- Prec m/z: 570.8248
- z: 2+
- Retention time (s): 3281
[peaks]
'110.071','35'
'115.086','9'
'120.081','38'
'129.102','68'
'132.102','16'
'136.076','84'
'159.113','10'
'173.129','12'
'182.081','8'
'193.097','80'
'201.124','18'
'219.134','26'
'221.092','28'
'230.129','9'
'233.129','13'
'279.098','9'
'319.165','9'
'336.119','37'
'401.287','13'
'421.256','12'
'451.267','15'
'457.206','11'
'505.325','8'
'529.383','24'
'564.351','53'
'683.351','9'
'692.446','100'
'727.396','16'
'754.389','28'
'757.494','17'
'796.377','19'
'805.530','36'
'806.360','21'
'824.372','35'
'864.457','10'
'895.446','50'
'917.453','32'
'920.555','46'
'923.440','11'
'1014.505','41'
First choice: GYDIKLLRY
Assignment confidence: high
Modifications: none; Elemental formula: C54H85N13O14; Calculated mass: 1139.6339 Da; Precursor error: +1.0 ppm; Explained intensity: 44%; Backbone bonds with an ion: 6 of 8; Protein match: Phosphatidylinositol-3,5-bisphosphate 3-phosphatase MTMR14 (MTMR14, Q8NCE2); Residues: 197-205; Protein's organism: Homo sapiens; Neutral mass: 1139.635 Da
Fragment annotation:
136.076	imm. Y
182.081	y1
193.097	a2
221.092	b2
279.098	YD internal
336.119	b3
451.267	y3
564.351	y4
692.446	y5
805.530	y6
920.555	y7
Looks chimeric with: KPYAFDRVF/2 at m/z 571.80, with y3 421.256, y5 683.351, y6 754.389, y7 917.453, y8 1014.505

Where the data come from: The biological material was derived from Homo sapiens. Sample conditions: material: lung tumor tissue; clinical group: non-small cell lung carcinoma; extract: MHC class I immunoprecipitation (W6/32), eluted peptides. Protease digestion: not performed. The instrument was orbitrap.